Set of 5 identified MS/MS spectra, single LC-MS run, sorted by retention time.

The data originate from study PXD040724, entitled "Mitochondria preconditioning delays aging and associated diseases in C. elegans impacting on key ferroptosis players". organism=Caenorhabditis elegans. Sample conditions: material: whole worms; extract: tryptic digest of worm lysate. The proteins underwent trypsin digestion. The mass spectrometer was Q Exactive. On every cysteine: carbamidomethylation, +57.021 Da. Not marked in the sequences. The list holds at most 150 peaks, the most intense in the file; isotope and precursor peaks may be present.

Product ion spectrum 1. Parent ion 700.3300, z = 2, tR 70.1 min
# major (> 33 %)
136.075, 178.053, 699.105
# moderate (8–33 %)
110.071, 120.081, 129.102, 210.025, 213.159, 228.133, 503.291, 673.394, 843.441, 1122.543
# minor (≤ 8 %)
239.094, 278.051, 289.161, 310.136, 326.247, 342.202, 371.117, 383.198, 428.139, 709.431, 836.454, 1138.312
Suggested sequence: YNGNDYGLTINR
Posterior probability: 90%
Identified fragments: 136.075 -> Imm-Y; 673.394 -> y6; 503.291 -> y4; 1122.543 -> y10; 836.454 -> y7; 289.161 -> y2

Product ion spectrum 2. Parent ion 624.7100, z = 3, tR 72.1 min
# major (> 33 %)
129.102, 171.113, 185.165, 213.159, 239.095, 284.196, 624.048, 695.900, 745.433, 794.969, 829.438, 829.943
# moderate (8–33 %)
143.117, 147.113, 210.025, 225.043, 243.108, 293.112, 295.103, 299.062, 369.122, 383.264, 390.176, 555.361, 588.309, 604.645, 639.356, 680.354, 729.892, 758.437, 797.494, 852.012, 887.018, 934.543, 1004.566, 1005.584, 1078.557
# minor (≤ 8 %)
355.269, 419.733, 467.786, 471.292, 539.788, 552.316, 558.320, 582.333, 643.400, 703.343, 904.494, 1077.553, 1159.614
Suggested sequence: VALVVLNSAAHNKPALVR
Posterior probability: 99%
Identified fragments: 745.433 -> y14 2+; 695.900 -> y13 2+; 185.165 -> int LV-CO; 794.969 -> y15 2+; 284.196 -> b3; 213.159 -> int LV; 171.113 -> b2; 639.356 -> y12 2+; 1005.584 -> y9; 887.018 -> y17 2+; 797.494 -> y7; 383.264 -> b4; 143.117 -> a2; 555.361 -> y5; 934.543 -> y8; 355.269 -> a4; 582.333 -> y11 2+; 467.786 -> y8 2+

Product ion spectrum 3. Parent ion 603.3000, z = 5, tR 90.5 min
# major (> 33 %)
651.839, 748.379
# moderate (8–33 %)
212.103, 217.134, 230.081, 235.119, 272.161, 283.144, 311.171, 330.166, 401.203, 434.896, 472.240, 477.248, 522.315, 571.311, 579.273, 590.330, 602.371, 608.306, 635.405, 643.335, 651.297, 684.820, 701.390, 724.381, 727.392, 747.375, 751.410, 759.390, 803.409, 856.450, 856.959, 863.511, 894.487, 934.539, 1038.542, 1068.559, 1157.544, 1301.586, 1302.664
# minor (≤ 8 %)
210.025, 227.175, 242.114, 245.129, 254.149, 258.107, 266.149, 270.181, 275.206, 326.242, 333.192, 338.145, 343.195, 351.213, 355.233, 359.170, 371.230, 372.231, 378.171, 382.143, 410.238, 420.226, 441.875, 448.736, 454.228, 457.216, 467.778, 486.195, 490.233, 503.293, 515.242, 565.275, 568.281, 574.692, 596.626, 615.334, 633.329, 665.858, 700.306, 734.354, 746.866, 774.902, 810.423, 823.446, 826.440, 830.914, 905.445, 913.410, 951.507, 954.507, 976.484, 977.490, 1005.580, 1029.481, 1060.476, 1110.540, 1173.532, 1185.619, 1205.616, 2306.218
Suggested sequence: SGPFNVEAHYAQPNVVPHNQVHIGSWK
Posterior probability: 90%
Identified fragments: 651.839 -> y11 2+; 1068.559 -> y9; 1302.664 -> y11; 434.896 -> y11 3+; 477.248 -> y4; 856.959 -> y15 2+ isotope; 856.450 -> y15 2+; 311.171 -> int PNV; 571.311 -> y15 3+; 643.335 -> y11-NH3 2+; 727.392 -> y6; 590.330 -> y5; 1301.586 -> b12; 651.297 -> b12 2+; 359.170 -> int PFN; 490.233 -> int FNVE; 410.238 -> int PNVV; 242.114 -> b3; 1173.532 -> b11; 954.507 -> y8; 333.192 -> y2; 486.195 -> b5-NH3; 1205.616 -> y10; 338.145 -> int EAH; 420.226 -> y3
Likely also present: SLAALDLPIHR (2+), giving 272.161 -> b3; 343.195 -> b4; 522.315 -> y4; 863.511 -> y7; 1005.580 -> y9

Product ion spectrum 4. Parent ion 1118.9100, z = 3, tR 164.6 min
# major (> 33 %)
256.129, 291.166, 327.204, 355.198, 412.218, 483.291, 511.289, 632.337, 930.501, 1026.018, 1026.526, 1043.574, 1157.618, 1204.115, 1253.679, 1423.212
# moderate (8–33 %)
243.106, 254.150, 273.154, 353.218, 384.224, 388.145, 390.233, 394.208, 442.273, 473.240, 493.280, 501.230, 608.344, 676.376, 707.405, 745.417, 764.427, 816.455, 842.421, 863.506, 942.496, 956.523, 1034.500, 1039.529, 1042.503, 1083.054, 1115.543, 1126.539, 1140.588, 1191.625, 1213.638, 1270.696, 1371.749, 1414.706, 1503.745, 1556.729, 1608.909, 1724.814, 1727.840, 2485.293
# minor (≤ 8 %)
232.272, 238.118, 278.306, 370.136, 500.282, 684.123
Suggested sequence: GVPSAVPGVVFLSGGQSEEDATLNLNAINQVSGK
Posterior probability: 90%
Identified fragments: 511.289 -> b6; 1157.618 -> y11; 632.337 -> y6; 291.166 -> y3; 930.501 -> y9; 355.198 -> int VPSA; 1253.679 -> y12-NH3; 412.218 -> b5; 483.291 -> a6; 1043.574 -> y10; 256.129 -> int PSA; 1371.749 -> y13; 390.233 -> y4; 394.208 -> b5-H2O; 1270.696 -> y12; 816.455 -> y8; 745.417 -> y7; 863.506 -> b10; 353.218 -> int VPGV; 1140.588 -> y11-NH3; 493.280 -> b6-H2O; 764.427 -> b9; 254.150 -> b3; 384.224 -> a5; 273.154 -> y3-H2O; 243.106 -> int NQ; 608.344 -> b7; 500.282 -> y5-H2O; 238.118 -> int PSA-H2O

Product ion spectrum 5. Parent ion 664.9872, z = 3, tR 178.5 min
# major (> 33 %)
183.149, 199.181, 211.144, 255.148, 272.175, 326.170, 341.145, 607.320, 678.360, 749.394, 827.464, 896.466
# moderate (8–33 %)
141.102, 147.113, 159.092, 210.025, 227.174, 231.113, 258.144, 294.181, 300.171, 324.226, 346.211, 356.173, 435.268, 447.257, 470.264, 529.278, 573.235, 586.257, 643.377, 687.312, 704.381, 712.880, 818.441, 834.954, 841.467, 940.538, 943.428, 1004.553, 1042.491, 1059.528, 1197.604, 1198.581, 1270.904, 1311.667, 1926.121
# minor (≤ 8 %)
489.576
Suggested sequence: EFEPLGFNYFAAGDFIR
Posterior probability: 90%
Identified fragments: 749.394 -> y7; 678.360 -> y6; 607.320 -> y5; 896.466 -> y8; 1059.528 -> y9; 435.268 -> y3; 1042.491 -> y9-NH3; 529.278 -> int PLGFN